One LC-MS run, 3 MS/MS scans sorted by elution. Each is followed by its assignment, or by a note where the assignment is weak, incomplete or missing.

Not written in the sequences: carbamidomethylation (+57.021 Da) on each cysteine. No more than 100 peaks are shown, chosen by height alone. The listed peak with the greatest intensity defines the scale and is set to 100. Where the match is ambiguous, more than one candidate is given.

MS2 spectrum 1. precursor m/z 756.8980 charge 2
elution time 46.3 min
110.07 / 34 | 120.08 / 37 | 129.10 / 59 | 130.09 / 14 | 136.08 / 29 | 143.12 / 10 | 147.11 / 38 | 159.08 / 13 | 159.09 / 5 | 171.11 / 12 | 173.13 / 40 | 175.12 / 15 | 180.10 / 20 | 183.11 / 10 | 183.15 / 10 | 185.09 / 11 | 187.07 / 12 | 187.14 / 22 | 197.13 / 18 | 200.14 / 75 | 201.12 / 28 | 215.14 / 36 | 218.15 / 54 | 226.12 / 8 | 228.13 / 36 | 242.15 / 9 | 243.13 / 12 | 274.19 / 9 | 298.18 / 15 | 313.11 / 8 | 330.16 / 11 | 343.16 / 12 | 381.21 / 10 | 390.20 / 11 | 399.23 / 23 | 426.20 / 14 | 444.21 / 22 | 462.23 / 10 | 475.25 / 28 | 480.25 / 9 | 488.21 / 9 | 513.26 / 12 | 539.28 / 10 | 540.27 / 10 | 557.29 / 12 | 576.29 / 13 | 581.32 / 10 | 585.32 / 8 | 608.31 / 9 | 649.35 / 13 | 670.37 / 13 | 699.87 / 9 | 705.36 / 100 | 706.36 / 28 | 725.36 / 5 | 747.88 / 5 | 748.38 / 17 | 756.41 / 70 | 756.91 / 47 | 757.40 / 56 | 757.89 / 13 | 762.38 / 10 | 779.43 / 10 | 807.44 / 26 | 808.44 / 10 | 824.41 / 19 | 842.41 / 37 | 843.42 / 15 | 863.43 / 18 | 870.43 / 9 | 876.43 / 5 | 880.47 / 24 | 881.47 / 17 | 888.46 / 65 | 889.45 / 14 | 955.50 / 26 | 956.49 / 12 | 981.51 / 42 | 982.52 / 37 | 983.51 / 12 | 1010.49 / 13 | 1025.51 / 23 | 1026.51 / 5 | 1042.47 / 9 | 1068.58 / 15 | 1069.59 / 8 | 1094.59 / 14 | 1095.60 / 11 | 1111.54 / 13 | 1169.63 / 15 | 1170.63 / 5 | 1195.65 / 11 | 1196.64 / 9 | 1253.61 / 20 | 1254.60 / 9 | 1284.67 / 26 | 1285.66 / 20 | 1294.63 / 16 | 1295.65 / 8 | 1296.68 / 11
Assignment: SLDQLLHPTFDPK picked at isotope +2
Assignment confidence: leaning
Lower-ranked matches: LDNTLGGTSEVIHR picked at isotope +1, doubtful
Another sequence also explains some of the peaks.
Assigned peaks, assuming the first: 147.11 y1; 1195.65 y10; 201.12 b2; 444.21 b4; 557.29 b5; 807.44 b7; 129.10 y1-H2O; 130.09 y1-NH3; 183.11 b2-H2O; 426.20 b4-H2O; 539.28 b5-H2O; 540.27 b5-NH3; 173.13 a2; 110.07 imm. H; 120.08 imm. F

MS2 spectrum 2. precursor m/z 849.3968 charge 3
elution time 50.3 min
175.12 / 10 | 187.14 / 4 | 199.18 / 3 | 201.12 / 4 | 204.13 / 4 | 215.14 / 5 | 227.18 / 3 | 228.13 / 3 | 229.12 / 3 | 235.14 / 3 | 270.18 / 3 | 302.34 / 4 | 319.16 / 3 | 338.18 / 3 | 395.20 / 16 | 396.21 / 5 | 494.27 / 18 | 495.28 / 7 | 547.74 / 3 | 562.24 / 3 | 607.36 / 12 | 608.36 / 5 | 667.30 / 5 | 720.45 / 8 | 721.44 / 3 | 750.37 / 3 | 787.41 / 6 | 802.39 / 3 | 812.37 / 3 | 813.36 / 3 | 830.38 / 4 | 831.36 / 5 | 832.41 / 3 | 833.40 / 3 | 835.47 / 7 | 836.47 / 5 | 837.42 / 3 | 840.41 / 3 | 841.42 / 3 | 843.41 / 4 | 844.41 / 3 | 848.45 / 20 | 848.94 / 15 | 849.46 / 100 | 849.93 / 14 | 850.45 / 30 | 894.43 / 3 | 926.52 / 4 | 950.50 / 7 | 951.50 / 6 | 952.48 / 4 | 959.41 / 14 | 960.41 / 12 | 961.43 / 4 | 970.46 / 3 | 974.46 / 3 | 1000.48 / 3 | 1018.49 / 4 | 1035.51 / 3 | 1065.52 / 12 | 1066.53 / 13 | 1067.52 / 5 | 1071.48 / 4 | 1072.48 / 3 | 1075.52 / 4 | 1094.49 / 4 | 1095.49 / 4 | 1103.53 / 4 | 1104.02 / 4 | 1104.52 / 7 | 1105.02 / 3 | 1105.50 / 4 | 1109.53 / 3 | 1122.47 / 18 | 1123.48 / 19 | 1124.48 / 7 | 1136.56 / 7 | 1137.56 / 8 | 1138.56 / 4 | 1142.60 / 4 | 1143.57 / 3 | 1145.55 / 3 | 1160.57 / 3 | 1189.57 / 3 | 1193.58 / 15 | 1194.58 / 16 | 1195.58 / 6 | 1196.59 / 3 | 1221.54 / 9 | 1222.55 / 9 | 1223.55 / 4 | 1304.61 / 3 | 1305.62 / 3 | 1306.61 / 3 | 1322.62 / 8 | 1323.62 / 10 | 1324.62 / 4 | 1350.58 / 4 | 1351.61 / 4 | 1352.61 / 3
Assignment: TLEGHEYEYVEGADDDLIVGYR picked at isotope +3
Assignment confidence: confident
Lower-ranked matches: none
Modified residues: none | Formula: C112H163N27O41 | Order taken from the database: T1-L2, E3-E6
Assigned peaks: 175.12 y1; 338.18 y2; 395.20 y3; 494.27 y4; 607.36 y5; 720.45 y6; 835.47 y7; 950.50 y8; 1065.52 y9; 1136.56 y10; 1193.58 y11; 1322.62 y12; 215.14 b2; 667.30 b6; 830.38 b7; 959.41 b8; 1122.47 b9; 1221.54 b10; 1350.58 b11; 1304.61 y12-H2O; 1305.62 y12-NH3; 812.37 b7-H2O; 1094.49 b20-H2O++; 187.14 a2; 199.18 int. LI-CO; 201.12 int. VE-CO; 227.18 int. LI; 229.12 int. VE; 270.18 int. IVG; 396.21 y3 isotope; 495.28 y4 isotope; 608.36 y5 isotope; 836.47 y7 isotope; 951.50 y8 isotope; 960.41 b8 isotope; 961.43 b8 2nd isotope; 1066.53 y9 isotope; 1067.52 y9 2nd isotope; 1123.48 b9 isotope; 1124.48 b9 2nd isotope; 1137.56 y10 isotope; 1138.56 y10 2nd isotope; 1194.58 y11 isotope; 1195.58 y11 2nd isotope; 1196.59 y11 3rd isotope; 1222.55 b10 isotope; 1223.55 b10 2nd isotope; 1323.62 y12 isotope; 1324.62 y12 2nd isotope

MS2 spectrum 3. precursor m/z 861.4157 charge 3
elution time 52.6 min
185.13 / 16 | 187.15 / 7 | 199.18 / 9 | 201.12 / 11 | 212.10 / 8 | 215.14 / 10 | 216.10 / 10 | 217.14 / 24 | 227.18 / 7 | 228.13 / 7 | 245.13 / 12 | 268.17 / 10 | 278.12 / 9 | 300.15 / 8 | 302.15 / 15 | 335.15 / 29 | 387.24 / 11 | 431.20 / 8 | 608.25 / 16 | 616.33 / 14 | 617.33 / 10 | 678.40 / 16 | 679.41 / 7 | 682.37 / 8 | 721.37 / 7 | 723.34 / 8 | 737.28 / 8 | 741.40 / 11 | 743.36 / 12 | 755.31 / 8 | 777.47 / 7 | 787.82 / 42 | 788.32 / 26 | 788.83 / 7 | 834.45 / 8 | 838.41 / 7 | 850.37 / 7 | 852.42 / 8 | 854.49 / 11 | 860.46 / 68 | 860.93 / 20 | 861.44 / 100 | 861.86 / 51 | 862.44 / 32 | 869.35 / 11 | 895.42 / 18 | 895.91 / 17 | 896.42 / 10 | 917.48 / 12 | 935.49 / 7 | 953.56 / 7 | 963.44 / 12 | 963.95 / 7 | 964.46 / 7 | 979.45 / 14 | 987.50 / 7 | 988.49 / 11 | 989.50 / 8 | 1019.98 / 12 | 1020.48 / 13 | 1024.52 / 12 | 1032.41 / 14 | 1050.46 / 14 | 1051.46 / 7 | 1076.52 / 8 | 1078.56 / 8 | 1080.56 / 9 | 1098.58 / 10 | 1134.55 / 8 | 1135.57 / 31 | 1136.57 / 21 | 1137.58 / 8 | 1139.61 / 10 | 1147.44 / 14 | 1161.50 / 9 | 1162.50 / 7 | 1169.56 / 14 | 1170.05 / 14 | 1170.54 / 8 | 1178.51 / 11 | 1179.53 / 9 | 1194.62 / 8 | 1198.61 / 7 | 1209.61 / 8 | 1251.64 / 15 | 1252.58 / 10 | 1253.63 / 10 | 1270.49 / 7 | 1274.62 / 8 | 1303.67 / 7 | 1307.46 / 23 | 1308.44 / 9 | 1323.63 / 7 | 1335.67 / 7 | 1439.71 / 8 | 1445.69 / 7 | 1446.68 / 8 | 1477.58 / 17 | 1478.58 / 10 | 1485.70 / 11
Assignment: HAVITGVVEGGDPAVQAEIEDWCK picked at isotope +2
Assignment confidence: leaning
Lower-ranked matches: none
Assigned peaks: 608.25 y4; 737.28 y5; 850.37 y6; 1050.46 y8; 1178.51 y9; 1445.69 y12; 723.34 y12++; 678.40 b7; 777.47 b8; 1135.57 b12; 1303.67 b14; 1161.50 y9-NH3; 679.41 b7 isotope; 1051.46 y8 isotope; 1136.57 b12 isotope; 1137.58 b12 2nd isotope; 1162.50 y9-NH3 isotope

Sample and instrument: Proteolytic enzyme: trypsin.